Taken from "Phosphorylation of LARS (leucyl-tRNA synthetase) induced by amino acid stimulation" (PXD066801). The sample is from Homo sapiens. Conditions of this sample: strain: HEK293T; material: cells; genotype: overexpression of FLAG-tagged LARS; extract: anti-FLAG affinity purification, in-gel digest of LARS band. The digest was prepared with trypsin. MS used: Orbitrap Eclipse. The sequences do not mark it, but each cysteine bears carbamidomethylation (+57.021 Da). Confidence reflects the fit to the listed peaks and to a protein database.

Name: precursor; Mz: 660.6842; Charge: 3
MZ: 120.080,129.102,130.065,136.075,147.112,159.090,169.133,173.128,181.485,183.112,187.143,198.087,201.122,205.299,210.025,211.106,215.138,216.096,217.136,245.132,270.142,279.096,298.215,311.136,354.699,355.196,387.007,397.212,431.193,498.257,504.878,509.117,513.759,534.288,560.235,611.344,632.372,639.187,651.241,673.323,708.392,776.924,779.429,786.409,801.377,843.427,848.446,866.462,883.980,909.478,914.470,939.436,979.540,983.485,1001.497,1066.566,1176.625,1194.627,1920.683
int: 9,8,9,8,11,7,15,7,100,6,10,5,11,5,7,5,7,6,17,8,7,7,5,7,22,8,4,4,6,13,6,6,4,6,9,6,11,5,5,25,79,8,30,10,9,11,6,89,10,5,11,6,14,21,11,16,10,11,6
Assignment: LMGEEILGASLSAPLTSYK, secure
Modifications: none
Elemental formula: C88H146N20O29S
Calculated monoisotopic mass: 1979.0285 Da
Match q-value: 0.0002
Protein: Leucine--tRNA ligase, cytoplasmic (LARS1, Q9P2J5)
Position in protein: 352-370
Taxon: Homo sapiens
Neutral mass: 1979.031 Da
Residues whose order the peaks leave open: L1-M2, G3-E4, S17-Y18
Interpreted peaks:
147.112  y1
397.212  y3
498.257  y4
611.344  y5
708.392  y6
354.699  y6^2
779.429  y7
866.462  y8
979.540  y9
1066.566  y10
1194.627  y12
245.132  b2
431.193  b4
560.235  b5
673.323  b6
786.409  b7
843.427  b8
914.470  b9
1001.497  b10
129.102  y1-18
848.446  y8-18
1176.625  y12-18
983.485  b10-18
217.136  a2
173.128  internal SL-28
183.112  internal SL-18
187.143  internal LT-28
198.087  internal GAS-18
201.122  internal SL
215.138  internal LT
216.096  internal GAS
136.075  Y immonium